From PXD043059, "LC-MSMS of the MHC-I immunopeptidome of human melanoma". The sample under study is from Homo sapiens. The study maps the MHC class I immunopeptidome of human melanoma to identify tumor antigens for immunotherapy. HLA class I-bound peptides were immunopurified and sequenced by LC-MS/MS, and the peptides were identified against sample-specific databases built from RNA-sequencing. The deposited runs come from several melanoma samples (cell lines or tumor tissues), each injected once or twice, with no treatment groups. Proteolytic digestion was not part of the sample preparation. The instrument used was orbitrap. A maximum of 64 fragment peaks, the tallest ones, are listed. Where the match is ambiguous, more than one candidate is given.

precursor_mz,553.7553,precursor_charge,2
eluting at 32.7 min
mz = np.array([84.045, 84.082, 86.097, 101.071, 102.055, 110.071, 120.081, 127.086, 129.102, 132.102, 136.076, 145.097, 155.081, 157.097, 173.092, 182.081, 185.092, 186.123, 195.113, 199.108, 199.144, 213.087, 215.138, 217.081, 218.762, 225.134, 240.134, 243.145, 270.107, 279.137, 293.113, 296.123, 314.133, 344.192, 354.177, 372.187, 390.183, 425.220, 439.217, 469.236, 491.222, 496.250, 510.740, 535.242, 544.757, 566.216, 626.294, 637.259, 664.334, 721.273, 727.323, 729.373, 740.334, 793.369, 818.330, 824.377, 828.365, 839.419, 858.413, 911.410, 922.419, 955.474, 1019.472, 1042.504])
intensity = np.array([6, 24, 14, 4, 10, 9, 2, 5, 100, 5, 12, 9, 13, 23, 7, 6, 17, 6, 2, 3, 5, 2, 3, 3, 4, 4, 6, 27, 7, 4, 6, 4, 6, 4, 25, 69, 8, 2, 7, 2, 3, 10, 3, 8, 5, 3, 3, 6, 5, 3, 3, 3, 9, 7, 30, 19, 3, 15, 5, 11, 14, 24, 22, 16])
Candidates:
1. SPEEKQEM[Oxidation]L [99%]
Monoisotopic mass: 1105.4961 Da; Precursor mass error: -0.1 ppm; Bond coverage: 6 of 8; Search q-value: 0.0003; From protein: V-type proton ATPase subunit H (ATP6V1H, Q9UI12); Position in protein: 58-66; Taxon: Homo sapiens; Precursor neutral mass: 1105.496 Da
Annotated peaks: Imm-E-18 at 84.045 | Imm-K-17 at 84.082 | Imm-L/I at 86.097 | Imm-Q at 101.071 | Imm-E at 102.055 | y1 at 132.102 | a2 at 157.097 | b2 at 185.092 | y2-64 at 215.138 | y2 at 279.137 | b3-18 at 296.123 | b3 at 314.133 | precursor-18(2+) at 544.757 | y5 at 664.334 | y6-64 at 729.373 | y6 at 793.369 | b7 at 828.365 | b8-64 at 911.410 | y7 at 922.419 | y8-64 at 955.474 | y8 at 1019.472